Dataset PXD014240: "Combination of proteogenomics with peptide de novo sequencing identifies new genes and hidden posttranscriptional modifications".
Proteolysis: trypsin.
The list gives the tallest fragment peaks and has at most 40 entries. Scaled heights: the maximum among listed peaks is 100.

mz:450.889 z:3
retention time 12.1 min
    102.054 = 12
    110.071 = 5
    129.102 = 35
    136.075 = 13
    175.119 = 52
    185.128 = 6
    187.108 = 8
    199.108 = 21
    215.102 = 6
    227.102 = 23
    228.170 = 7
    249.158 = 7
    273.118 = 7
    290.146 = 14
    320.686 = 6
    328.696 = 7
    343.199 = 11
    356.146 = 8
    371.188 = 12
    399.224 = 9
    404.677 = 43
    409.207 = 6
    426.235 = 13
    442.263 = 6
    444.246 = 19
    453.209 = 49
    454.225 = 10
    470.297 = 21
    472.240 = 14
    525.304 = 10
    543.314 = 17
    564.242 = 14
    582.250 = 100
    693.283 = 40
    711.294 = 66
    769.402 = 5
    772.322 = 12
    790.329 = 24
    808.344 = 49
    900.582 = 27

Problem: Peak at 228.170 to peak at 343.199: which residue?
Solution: The residue mass of aspartate (D) is 115.027, which matches the gap of 115.029.

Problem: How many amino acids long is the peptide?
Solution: Residues: 11.

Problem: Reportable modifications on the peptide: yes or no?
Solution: None to report.

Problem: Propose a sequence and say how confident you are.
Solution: VKDVTPEEYDR (near certain, 98%)

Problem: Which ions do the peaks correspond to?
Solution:
* 175.119 = y1
* 290.146 = y2
* 453.209 = y3
* 582.250 = y4
* 711.294 = y5
* 356.146 = y5 2+
* 808.344 = y6
* 404.677 = y6 2+
* 228.170 = b2
* 343.199 = b3
* 442.263 = b4
* 543.314 = b5
* 320.686 = b6 2+
* 769.402 = b7
* 273.118 = y2-NH3
* 564.242 = y4-H2O
* 693.283 = y5-H2O
* 790.329 = y6-H2O
* 525.304 = b5-H2O
* 187.108 = internal-DV-CO
* 199.108 = internal-TP
* 215.102 = internal-DV
* 227.102 = internal-PE
* 444.246 = internal-KDVT
* 102.054 = E immonium
* 136.075 = Y immonium

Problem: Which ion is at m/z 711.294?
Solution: m/z 711.294, ion y5, the last 5 residues (EEYDR), charge 1+.